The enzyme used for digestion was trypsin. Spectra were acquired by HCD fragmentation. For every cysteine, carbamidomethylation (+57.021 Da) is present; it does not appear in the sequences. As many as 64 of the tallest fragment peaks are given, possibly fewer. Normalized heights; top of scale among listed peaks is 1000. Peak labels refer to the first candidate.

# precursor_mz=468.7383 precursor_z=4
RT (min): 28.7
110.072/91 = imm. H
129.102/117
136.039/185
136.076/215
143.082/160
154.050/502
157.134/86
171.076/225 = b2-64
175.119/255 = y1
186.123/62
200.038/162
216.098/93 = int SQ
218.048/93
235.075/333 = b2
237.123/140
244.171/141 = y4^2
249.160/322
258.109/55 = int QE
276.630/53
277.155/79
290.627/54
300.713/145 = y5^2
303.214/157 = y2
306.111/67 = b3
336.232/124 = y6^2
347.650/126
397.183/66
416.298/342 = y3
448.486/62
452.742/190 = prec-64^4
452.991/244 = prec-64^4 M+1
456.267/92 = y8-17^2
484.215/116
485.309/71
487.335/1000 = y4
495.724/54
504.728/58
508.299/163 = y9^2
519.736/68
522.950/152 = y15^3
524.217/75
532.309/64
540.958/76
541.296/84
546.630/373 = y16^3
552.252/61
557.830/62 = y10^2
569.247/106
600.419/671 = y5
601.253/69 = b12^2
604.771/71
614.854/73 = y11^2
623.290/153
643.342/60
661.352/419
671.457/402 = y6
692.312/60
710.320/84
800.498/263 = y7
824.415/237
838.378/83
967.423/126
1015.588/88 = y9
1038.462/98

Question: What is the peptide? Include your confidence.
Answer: {"SM[+15.9949]AGSGHNVSQEALAIKR": "99%"}

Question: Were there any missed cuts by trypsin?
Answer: Yes: after K17 (1 in all).

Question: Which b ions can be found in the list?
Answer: b2, b3 and b12.

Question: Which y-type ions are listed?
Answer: y1, y2, y3, y4, y5, y6, y7, y9, y10, y11, y15 and y16.